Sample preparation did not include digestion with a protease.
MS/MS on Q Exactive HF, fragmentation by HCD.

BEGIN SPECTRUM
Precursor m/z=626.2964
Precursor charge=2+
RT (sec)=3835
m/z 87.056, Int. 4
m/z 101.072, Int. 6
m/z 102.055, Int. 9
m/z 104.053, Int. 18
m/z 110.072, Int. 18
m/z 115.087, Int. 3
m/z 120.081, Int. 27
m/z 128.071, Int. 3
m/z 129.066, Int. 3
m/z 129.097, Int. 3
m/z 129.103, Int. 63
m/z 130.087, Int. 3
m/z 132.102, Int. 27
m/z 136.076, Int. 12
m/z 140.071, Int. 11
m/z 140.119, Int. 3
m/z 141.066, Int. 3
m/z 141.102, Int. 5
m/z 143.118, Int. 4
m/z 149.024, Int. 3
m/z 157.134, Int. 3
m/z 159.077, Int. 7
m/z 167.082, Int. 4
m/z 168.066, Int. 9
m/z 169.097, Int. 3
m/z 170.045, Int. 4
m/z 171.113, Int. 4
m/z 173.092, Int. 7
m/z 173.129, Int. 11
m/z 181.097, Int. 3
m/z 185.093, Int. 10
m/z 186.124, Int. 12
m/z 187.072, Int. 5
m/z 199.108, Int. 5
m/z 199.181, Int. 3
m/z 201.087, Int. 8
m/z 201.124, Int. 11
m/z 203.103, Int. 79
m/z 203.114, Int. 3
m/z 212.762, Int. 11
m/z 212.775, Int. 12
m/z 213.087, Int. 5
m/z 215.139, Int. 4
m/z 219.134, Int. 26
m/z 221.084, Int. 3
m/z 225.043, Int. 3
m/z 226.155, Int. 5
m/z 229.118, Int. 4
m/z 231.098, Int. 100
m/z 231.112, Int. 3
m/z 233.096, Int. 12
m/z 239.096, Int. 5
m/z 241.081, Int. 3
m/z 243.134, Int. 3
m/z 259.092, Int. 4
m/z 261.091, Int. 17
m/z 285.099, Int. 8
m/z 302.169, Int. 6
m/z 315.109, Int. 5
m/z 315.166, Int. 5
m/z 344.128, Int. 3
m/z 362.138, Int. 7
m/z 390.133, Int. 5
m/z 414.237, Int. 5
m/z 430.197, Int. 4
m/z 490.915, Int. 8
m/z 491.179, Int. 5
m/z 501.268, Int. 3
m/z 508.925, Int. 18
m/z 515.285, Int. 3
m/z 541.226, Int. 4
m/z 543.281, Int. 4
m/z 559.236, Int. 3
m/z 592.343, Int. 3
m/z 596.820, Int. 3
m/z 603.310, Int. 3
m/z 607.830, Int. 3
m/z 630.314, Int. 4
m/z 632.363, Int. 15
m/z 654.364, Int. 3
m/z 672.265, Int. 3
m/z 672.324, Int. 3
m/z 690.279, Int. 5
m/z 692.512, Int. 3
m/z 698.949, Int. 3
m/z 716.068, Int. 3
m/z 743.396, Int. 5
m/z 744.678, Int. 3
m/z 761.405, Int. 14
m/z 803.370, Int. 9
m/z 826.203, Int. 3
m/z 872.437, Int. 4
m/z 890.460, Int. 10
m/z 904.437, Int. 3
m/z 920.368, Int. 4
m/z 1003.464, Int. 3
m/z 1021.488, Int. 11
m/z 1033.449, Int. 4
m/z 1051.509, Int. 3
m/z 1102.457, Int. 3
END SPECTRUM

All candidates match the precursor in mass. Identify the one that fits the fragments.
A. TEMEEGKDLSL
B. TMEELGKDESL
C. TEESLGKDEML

Option A, TEMEEGKDLSL.

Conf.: very high, 99%
Marked peaks: y1 at 132.102; y2 at 219.134; y6 at 632.363; y7 at 761.405; y9 at 1021.488; b2 at 231.098; b3 at 362.138; b4 at 491.179; b8 at 920.368; b9 at 1033.449; y2-H2O at 201.124; y7-H2O at 743.396; y8-H2O at 872.437; b2-H2O at 213.087; b3-H2O at 344.128; a2 at 203.103; int(EG-CO) at 159.077; int(GK) at 186.124; int(EG) at 187.072; int(DL) at 229.118; int(EM-CO) at 233.096; int(EE-H2O) at 241.081; int(EE) at 259.092; int(EM) at 261.091; int(EGK) at 315.166; int(EME) at 390.133; int(GKDL) at 414.237; int(EGKD) at 430.197; E immonium at 102.055; M immonium at 104.053